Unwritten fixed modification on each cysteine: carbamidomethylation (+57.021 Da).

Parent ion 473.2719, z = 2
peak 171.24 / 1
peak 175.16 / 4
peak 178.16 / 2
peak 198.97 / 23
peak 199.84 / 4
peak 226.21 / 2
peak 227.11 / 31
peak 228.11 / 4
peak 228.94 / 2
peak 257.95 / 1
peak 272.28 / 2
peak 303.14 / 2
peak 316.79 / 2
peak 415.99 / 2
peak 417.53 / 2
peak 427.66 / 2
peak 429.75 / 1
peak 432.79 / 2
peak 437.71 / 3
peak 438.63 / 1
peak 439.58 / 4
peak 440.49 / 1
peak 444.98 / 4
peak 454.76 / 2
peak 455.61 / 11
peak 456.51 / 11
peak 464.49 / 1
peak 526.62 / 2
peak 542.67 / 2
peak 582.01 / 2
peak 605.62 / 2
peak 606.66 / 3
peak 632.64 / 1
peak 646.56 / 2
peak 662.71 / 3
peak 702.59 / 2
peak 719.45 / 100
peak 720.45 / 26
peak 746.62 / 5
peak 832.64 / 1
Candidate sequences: {"IIGGSASGGVK": "95%"}
Calculated mass: 944.5291 Da | Precursor mass error: +0.2 ppm | Cleavages seen: 1 of 10 | Taxon: Streptomyces lividans | Observed mass: 944.529 Da | Residues whose order the peaks leave open: G3-K11
Peak identities: a2 (198.97), b2 (227.11), y9 (719.45), y9 M+1 (720.45)

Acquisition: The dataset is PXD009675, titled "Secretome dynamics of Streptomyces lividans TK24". Sample from Streptomyces lividans TK24. Sample conditions: strain: TK24; material: culture supernatant (secretome); medium: minimal medium; time: late-log exponential phase; method: in-solution digestion. Protein digestion was performed with trypsin. Peptide fragmentation: CID. Expect fragment mass errors of up to 0.5 m/z.